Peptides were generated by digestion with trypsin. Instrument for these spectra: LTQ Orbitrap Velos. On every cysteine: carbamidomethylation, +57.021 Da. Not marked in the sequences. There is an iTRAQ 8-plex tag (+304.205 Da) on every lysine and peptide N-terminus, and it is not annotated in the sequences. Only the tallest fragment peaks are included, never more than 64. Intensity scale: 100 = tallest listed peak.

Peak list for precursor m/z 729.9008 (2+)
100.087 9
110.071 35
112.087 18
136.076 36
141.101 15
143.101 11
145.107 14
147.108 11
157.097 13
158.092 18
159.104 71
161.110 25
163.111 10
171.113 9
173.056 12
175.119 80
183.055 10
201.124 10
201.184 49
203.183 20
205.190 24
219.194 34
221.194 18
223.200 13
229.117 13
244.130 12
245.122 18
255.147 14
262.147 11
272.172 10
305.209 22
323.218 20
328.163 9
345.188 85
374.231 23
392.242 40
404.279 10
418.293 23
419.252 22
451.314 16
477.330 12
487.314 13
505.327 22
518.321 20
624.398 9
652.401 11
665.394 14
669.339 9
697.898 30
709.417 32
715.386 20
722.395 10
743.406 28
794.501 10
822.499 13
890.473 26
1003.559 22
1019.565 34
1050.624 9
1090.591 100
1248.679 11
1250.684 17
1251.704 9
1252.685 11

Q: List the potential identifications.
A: SLFGILDSM[Oxidation]R
Certainty: secure
Next best: n/a

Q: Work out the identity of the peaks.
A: 345.188 [y3-CH4SO+]; 175.119 [y1+]; 392.242 [b1+]; 709.417 [b4+]; 697.898 [precursor-CH4SO++]; 743.406 [y7-CH4SO+]; 890.473 [y8-CH4SO+]; 505.327 [b2+]; 1003.559 [y9-CH4SO+]; 112.087 [imm R-NH3]; 158.092 [y1-NH3+]; 822.499 [b5+]; 487.314 [b2-H2O+]; 477.330 [a2+]; 652.401 [b3+]; 794.501 [a5+]; 1050.624 [b7+]; 624.398 [a3+]

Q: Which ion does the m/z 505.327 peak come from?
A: What appears at m/z 505.327 is b2+, namely the first 2 residues (SL), charge 1+.

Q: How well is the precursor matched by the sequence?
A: The m/z calculates to 729.9000, so the error is +1.1 ppm.